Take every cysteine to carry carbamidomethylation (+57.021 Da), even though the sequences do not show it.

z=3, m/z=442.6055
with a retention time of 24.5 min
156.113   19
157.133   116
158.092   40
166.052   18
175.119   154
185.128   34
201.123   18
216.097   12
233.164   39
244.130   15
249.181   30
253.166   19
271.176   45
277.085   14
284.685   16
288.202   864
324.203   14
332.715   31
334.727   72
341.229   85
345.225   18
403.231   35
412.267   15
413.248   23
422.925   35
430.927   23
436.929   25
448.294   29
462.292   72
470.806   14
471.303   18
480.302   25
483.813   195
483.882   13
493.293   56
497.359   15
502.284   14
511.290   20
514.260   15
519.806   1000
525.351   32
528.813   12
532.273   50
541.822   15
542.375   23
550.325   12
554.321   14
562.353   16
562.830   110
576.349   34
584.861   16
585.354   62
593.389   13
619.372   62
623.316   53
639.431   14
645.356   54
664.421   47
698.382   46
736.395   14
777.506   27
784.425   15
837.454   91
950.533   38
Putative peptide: ALRALRLEDLR
Posterior probability: 99%
Elemental formula: C57H104N20O16
Monoisotopic mass: 1324.7939 Da
Bond coverage: 9 of 10
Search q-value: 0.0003
Observed mass: 1324.795 Da
Order not shown by the fragments: A1-L2
Labelled peaks:
* 157.13 = a2
* 158.09 = y1-NH3
* 175.12 = y1
* 185.13 = b2
* 271.18 = y2-NH3
* 288.20 = y2
* 324.20 = b3-NH3
* 332.72 = b6-NH3^2
* 341.23 = b3
* 403.23 = y3
* 412.27 = b4
* 436.93 = precursor-NH3^3
* 462.29 = b8^2
* 493.29 = y8^2
* 497.36 = a5
* 511.29 = b9-NH3^2
* 514.26 = y4-H2O
* 519.81 = b9^2
* 525.35 = b5
* 532.27 = y4
* 562.83 = y9-NH3^2
* 576.35 = b10^2
* 619.37 = y10-NH3^2
* 645.36 = y5
* 664.42 = b6-NH3
* 777.51 = b7-NH3
* 784.43 = y6-NH3

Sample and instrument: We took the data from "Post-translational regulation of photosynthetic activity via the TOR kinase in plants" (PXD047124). The sample was sourced from Nicotiana benthamiana. Recorded for this sample: material: leaf; treatment: vehicle (DMSO). Protease: trypsin. Spectra were acquired by HCD fragmentation; the instrument was Q Exactive.